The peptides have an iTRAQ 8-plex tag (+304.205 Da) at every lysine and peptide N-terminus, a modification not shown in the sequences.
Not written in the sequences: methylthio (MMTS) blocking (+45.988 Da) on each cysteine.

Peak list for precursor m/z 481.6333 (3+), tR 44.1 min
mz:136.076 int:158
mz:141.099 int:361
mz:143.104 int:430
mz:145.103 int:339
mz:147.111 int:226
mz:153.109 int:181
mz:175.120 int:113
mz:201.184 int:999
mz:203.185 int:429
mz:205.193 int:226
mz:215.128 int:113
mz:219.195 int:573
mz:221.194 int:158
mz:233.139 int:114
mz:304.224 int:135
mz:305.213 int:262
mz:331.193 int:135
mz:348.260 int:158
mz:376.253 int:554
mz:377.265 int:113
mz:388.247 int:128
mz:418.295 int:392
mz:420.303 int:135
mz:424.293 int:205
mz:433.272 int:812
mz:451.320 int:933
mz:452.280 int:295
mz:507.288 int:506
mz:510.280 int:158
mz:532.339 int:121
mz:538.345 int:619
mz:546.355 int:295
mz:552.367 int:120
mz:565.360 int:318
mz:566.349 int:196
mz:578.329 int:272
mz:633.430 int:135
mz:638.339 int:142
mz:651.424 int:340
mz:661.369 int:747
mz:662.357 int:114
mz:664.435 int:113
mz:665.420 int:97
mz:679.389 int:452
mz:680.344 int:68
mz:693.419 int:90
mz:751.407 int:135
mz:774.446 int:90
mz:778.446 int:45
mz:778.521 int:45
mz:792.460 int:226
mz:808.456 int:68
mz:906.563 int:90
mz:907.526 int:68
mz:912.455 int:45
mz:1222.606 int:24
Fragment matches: y1 = 451.320, y2 = 538.345, y3 = 651.424, b1 = 376.253, b2 = 507.288, b3 = 578.329, b5 = 792.460, y3-H2O = 633.430, b4-H2O = 661.369, b5-H2O = 774.446, a1 = 348.260, intact tag = 305.213
Ranked matches:
  AMATLLSK [0.98]
PTMs: only the fixed ones
Calculated monoisotopic mass: 1441.8788 Da
Share of listed intensity explained: 34%
Bond coverage: 6 of 7
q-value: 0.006
From protein: Solute carrier family 12 member 2 (SLC12A2, P55011)
Residues: 1071-1078
Organism: Homo sapiens
Order taken from the database: T4-L5

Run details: The sample was sourced from Homo sapiens. Experimental condition: strain: Calu-3; material: cells. Protease for the digest: trypsin. Spectra were acquired on TripleTOF 5600.